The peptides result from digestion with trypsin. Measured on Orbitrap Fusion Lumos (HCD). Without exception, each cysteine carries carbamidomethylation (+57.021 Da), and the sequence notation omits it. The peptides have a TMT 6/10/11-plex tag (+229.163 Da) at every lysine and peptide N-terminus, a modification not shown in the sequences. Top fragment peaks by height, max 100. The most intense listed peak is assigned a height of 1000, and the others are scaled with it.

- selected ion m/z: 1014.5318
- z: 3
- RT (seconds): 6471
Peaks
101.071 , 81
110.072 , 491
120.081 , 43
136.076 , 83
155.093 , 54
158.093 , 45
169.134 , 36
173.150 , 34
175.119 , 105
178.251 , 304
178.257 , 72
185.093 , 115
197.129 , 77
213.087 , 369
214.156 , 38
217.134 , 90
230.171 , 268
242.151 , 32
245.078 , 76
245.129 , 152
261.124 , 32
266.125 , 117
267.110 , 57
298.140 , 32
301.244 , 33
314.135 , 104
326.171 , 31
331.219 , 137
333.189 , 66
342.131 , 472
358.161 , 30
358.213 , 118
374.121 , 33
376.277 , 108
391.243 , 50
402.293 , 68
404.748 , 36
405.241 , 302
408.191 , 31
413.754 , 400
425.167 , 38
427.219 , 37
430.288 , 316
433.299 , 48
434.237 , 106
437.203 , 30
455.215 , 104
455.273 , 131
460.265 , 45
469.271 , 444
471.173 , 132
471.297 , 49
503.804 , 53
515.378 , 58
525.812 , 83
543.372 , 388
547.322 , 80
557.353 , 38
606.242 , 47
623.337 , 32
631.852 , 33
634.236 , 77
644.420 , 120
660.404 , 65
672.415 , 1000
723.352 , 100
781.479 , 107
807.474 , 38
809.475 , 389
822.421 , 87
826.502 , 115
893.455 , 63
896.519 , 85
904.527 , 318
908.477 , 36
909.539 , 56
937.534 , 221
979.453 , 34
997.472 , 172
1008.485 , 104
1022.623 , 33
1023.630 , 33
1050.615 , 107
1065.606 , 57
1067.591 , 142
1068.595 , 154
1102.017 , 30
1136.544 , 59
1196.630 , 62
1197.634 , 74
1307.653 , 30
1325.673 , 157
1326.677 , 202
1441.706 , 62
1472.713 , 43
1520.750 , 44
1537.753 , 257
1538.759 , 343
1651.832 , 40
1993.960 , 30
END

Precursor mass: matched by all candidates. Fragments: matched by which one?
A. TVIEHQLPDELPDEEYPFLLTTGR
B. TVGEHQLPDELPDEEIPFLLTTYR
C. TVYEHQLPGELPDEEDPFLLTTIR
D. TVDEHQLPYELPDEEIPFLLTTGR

Candidate A, TVIEHQLPDELPDEEYPFLLTTGR. b and y ion matches: 22 for A, 3 for B, 4 for C and 11 for D.

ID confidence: firm
What each peak is:
y1 175.119
y3 333.189
y4 434.237
y5 547.322
y6 660.404
y7 807.474
y8 904.527
y9 1067.591
y10 1196.630
y11 1325.673
y13 1537.753
b1 331.219
b2 430.288
b3 543.372
b4 672.415
b5 809.475
b5^2 405.241
b6 937.534
b6^2 469.271
b7 1050.615
b7^2 525.812
b9^2 631.852
y1-NH3 158.093
b6-H2O^2 460.265
b9-NH3^2 623.337
a2 402.293
a3 515.378
a4 644.420
a5 781.479
a6 909.539
a7 1022.623
int(PD-CO) 185.093
int(PD) 213.087
int(QL-CO) 214.156
int(PF-CO) 217.134
int(QL) 242.151
int(DE) 245.078
int(PF) 245.129
int(YP) 261.124
int(HQ) 266.125
int(EH) 267.110
int(LPD) 326.171
int(PDE) 342.131
int(DEL) 358.161
int(PFL) 358.213
int(DEE) 374.121
int(YPF) 408.191
int(LPDE) 455.215
int(PDEE) 471.173
int(PFLL) 471.297
int(PDEEY) 634.236
immonium Q 101.071
immonium H 110.072
immonium F 120.081
immonium Y 136.076
tag ion 230.171
a7 13C 1023.630
y9 13C 1068.595
y10 13C 1197.634
y11 13C 1326.677
y13 13C 1538.759